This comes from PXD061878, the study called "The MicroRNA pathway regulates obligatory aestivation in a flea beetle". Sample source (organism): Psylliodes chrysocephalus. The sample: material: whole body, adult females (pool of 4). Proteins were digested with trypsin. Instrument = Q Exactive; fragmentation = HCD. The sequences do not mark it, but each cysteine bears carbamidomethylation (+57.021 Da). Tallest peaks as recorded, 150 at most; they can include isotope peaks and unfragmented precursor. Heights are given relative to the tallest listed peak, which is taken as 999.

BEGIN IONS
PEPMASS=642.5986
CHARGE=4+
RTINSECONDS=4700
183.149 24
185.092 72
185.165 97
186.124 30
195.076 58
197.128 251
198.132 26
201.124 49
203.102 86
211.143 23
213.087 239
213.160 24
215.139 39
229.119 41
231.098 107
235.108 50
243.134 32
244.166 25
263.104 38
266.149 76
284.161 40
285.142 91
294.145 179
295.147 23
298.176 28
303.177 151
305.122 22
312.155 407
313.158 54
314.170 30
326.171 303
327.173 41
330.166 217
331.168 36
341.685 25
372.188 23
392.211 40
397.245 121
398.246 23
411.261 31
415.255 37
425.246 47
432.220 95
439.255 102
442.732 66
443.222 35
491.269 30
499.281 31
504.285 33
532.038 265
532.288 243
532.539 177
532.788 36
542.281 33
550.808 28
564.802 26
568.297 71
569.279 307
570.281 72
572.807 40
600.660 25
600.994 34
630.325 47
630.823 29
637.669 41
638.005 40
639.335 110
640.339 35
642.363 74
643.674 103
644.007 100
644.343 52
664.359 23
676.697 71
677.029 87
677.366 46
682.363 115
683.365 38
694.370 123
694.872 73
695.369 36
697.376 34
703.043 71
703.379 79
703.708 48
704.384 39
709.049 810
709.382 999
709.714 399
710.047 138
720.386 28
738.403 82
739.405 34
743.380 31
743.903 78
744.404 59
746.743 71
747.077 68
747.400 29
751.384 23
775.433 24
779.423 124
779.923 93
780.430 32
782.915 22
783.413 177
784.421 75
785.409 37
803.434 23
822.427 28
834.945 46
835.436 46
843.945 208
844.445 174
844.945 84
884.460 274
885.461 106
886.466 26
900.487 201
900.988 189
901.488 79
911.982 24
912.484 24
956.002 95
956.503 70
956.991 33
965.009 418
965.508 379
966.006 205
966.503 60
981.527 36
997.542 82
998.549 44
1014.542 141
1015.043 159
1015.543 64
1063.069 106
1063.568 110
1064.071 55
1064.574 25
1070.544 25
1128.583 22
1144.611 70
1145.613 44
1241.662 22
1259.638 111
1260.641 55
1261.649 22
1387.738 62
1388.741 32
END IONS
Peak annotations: 303.177 -> y(2)+ +QR, 432.220 -> y(3)+ +E, 569.279 -> y(4)+ +H, 285.142 -> y(4)++, 682.363 -> y(5)+ +I, 341.685 -> y(5)++, 783.413 -> y(6)+ +T, 392.211 -> y(6)++, 884.460 -> y(7)+ +T, 442.732 -> y(7)++, 997.542 -> y(8)+ +L, 1144.611 -> y(9)+ +F, 572.807 -> y(9)++, 1259.638 -> y(10)+ +D, 630.325 -> y(10)++, 1387.738 -> y(11)+ +K, 694.370 -> y(11)++, 743.903 -> y(12)++ +V, 779.423 -> y(13)++ +A, 843.945 -> y(14)++ +E, 900.487 -> y(15)++ +I, 600.660 -> y(15)+++, 965.009 -> y(16)++ +E, 1014.542 -> y(17)++ +V, 676.697 -> y(17)+++, 1063.069 -> y(18)++ +P, 709.049 -> y(18)+++, 746.743 -> y(19)+++ +I, 231.098 -> b(2)+ +ET, 330.166 -> b(3)+ +V, 664.359 -> y(5)-H2O+, 834.945 -> y(14)-H2O++, 835.436 -> y(14)-NH3++, 956.002 -> y(16)-H2O++, 213.087 -> b(2)-H2O+, 312.155 -> b(3)-H2O+, 203.102 -> a(2)+, 183.149 -> internal IP-CO, 185.165 -> internal VI-CO, 197.128 -> internal PV, 201.124 -> internal TV, 211.143 -> internal IP, 213.160 -> internal VI, 215.139 -> internal LT, 229.119 -> internal VE, 235.108 -> internal DF-CO, 243.134 -> internal EI, 263.104 -> internal DF, 314.170 -> internal IEA, 326.171 -> internal PVE, 411.261 -> internal TVIP, 439.255 -> internal IPVE, 504.285 -> internal KDFL, 568.297 -> internal PVEIE, 639.335 -> internal PVEIEA, 198.132 -> internal PV 13C, 313.158 -> b(3)-H2O+ 13C, 327.173 -> internal PVE 13C, 331.168 -> b(3)+ 13C, 570.281 -> y(4)+ 13C, 600.994 -> y(15)+++ 13C, 630.823 -> y(10)++ 13C, 640.339 -> internal PVEIEA 13C, 677.029 -> y(17)+++ 13C, 677.366 -> y(17)+++ 13C2, 683.365 -> y(5)+ 13C, 694.872 -> y(11)++ 13C, 695.369 -> y(11)++ 13C2, 709.382 -> y(18)+++ 13C, 709.714 -> y(18)+++ 13C2, 710.047 -> y(18)+++ 13C3, 744.404 -> y(12)++ 13C, 747.077 -> y(19)+++ 13C, 779.923 -> y(13)++ 13C, 780.430 -> y(13)++ 13C2, 784.421 -> y(6)+ 13C, 844.445 -> y(14)++ 13C, 844.945 -> y(14)++ 13C2, 885.461 -> y(7)+ 13C, 886.466 -> y(7)+ 13C2, 900.988 -> y(15)++ 13C, 901.488 -> y(15)++ 13C2, 956.503 -> y(16)-H2O++ 13C, 965.508 -> y(16)++ 13C, 966.006 -> y(16)++ 13C2, 966.503 -> y(16)++ 13C3, 998.549 -> y(8)+ 13C, 1015.043 -> y(17)++ 13C, 1015.543 -> y(17)++ 13C2, 1063.568 -> y(18)++ 13C, 1064.071 -> y(18)++ 13C2, 1064.574 -> y(18)++ 13C3, 1145.613 -> y(9)+ 13C, 1260.641 -> y(10)+ 13C, 1261.649 -> y(10)+ 13C2, 1388.741 -> y(11)+ 13C
Candidates, best first:
- ETVIPVEIEAVKDFLTTIHEQR, 0.99
Chemical formula: C115H187N29O37; Calculated monoisotopic mass: 2566.3643 Da; Error: +0.4 ppm; Intensity explained: 79%; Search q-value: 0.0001; Source protein: Ig-like domain-containing protein (PSYICH_LOCUS13317, A0A9P0D3B4); Measured neutral mass: 2566.365 Da; Order taken from the database: E1-T2, Q21-R22